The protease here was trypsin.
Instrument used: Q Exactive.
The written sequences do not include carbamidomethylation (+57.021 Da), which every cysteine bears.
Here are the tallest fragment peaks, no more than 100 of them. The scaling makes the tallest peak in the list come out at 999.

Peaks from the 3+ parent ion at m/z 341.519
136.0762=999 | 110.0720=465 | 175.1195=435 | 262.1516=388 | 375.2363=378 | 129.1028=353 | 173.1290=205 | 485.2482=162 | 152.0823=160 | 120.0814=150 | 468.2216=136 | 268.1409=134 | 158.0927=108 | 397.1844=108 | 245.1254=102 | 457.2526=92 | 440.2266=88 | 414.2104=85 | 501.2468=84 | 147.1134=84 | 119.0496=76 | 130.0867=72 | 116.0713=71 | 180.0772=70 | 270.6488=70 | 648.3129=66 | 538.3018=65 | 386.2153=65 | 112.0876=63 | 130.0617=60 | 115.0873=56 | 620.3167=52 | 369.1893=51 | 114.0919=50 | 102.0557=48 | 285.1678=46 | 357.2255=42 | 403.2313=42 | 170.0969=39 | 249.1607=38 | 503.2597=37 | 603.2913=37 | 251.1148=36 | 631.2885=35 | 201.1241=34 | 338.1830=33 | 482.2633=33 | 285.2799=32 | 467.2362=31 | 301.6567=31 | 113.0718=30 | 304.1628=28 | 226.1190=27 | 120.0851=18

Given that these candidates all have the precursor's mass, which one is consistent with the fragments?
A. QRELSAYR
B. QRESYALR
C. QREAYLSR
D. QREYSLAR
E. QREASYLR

Select C (QREAYLSR). Matched b and y fragment ions: 4 for A, 4 for B, 8 for C, 3 for D and 5 for E.

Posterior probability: 99%
Peak identities:
mz,ion
102.0557,immonium E
112.0876,immonium R-NH3
136.0762,immonium Y
158.0927,y1-NH3
173.1290,int LS-CO
175.1195,y1
201.1241,int LS
245.1254,y2-NH3
262.1516,y2
268.1409,b2-NH3
285.1678,b2
357.2255,y3-H2O
375.2363,y3
386.2153,a3
397.1844,b3-NH3
414.2104,b3
457.2526,a4
467.2362,b4-H2O
468.2216,b4-NH3
485.2482,b4
538.3018,y4
620.3167,a5
631.2885,b5-NH3
648.3129,b5